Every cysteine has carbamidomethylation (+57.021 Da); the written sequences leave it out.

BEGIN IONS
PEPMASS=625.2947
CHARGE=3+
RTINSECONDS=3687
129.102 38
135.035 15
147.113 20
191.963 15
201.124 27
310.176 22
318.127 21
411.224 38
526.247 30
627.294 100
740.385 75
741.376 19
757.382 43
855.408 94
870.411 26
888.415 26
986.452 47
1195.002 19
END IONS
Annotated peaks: y1 at 147.113, y2 at 310.176, y3 at 411.224, y4 at 526.247, y5 at 627.294, y6 at 740.385, y7 at 855.408, y8 at 986.452, b8 at 757.382, b9 at 888.415, y1-H2O at 129.102, b9-H2O at 870.411, int(TDT) at 318.127
Match: TKQIGGDGMMDITDTYK
Estimated confidence: 99%
Modifications: none
Matched intensity: 86%
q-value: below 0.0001
Protein's organism: Homo sapiens
Neutral mass: 1872.862 Da

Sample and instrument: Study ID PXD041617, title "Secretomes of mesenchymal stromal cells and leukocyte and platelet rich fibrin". The sample was obtained from Homo sapiens. Sample details: material: L-PRF conditioned medium; extract: conditioned medium, 3 kDa ultrafiltration. The digesting enzyme was trypsin. Fragmentation by HCD; spectra measured on LTQ Orbitrap Elite.